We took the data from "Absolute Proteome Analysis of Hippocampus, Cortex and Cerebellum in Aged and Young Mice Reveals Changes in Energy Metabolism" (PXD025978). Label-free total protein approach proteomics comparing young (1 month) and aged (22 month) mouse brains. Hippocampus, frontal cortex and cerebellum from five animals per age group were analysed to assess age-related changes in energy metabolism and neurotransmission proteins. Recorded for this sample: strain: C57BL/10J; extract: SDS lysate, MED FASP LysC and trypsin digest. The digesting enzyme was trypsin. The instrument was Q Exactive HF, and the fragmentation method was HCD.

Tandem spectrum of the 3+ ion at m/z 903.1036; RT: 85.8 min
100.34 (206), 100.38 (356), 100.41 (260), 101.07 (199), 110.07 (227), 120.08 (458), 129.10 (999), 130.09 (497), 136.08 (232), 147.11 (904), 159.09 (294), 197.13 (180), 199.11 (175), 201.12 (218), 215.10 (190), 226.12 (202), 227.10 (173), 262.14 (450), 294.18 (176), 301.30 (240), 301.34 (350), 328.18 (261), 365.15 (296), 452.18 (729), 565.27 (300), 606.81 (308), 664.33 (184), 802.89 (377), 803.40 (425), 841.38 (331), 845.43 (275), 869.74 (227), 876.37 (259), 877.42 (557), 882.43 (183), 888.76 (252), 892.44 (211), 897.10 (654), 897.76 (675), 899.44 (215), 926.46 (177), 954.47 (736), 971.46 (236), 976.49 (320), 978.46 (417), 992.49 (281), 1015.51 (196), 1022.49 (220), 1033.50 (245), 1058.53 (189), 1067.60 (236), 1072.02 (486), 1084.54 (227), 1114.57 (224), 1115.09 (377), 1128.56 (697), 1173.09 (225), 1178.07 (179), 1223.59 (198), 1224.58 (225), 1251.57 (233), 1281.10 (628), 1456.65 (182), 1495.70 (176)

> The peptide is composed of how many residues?
23 residues.

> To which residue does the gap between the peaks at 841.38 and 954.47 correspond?
A residue mass of 113.08, that of leucine or isoleucine (L/I), matches the observed gap of 113.09.

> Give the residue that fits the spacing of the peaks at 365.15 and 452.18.
Between the peaks lies a gap of 87.03, matching serine (S), for which the residue mass is 87.03.

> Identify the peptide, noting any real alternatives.
GTFRESYIPTVEDTYRQVISCDK
Match confidence: almost certain

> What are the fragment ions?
[(101.07, "imm. Q"), (120.08, "imm. F"), (129.10, "y1-H2O"), (130.09, "y1-NH3"), (136.08, "imm. Y"), (147.11, "y1"), (199.11, "internal PT"), (201.12, "internal TV"), (262.14, "y2"), (365.15, "y3"), (452.18, "y4"), (565.27, "y5"), (606.81, "y10²⁺"), (664.33, "y6"), (841.38, "b7"), (877.42, "y15²⁺"), (897.10, "precursor-H2O³⁺"), (954.47, "b8"), (1015.51, "y17²⁺"), (1022.49, "b17²⁺"), (1033.50, "b9-H2O"), (1072.02, "b18²⁺"), (1128.56, "b19²⁺"), (1223.59, "b21²⁺"), (1281.10, "b22²⁺"), (1495.70, "b13")]

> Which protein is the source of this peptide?
GTP-binding protein Di-Ras2 (Diras2, Q5PR73), residues 30 to 52.

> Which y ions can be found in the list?
y1, y2, y3, y4, y5, y6, y10, y15 and y17.

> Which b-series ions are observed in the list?
b7, b8, b13, b17, b18, b19, b21 and b22.

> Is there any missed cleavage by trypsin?
It contains 2, located after R4 and R16.